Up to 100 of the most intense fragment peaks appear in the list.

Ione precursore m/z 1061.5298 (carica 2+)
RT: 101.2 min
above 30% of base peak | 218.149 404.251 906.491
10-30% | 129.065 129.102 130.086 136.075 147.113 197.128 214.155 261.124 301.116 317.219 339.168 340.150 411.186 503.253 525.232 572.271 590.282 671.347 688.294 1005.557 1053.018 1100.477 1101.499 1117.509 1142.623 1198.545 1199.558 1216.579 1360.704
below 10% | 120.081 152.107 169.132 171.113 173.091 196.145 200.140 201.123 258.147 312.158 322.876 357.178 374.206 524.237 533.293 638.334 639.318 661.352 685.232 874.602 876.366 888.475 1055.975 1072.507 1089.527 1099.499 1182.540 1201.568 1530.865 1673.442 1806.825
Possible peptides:
  QIDANYFQHVPYLESVAK | 99%
Calculated mass: 2121.0531 Da; Precursor mass error: -3.8 ppm; Bonds covered: 9 of 17; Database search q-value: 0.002; Observed mass: 2121.045 Da
Assigned peaks: imm(F) = 120.081, y1-H2O+ = 129.102, y1-NH3+ = 130.086, imm(Y) = 136.075, y1+ = 147.113, int VP-CO = 169.132, int VA = 171.113, int VP = 197.128, y2-H2O+ = 200.140, y2-NH3+ = 201.123, a2+ = 214.155, y2+ = 218.149, int SVA = 258.147, int PY = 261.124, int DAN = 301.116, y3+ = 317.219, b3-H2O+ = 339.168, b3-NH3+ = 340.150, b3+ = 357.178, int PYL = 374.206, y4+ = 404.251, b4-NH3+ = 411.186, int PYLE = 503.253, b5-NH3+ = 525.232, y5+ = 533.293, int PYLES = 590.282, b6-NH3+ = 688.294, y8-H2O+ = 888.475, y8+ = 906.491, y9+ = 1005.557, precursor-NH3++ = 1053.018, b9-H2O+ = 1099.499, b9-NH3+ = 1100.477, b9+ = 1117.509, y10+ = 1142.623, b10-NH3+ = 1199.558, b10+ = 1216.579

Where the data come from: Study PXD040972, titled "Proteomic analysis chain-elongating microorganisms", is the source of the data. Conditions of this sample: organism: Clostridium kluyveri-dominated enrichment culture; material: cell pellet; medium: mineral medium. Protein digestion was performed with trypsin. Acquired on Q Exactive with HCD.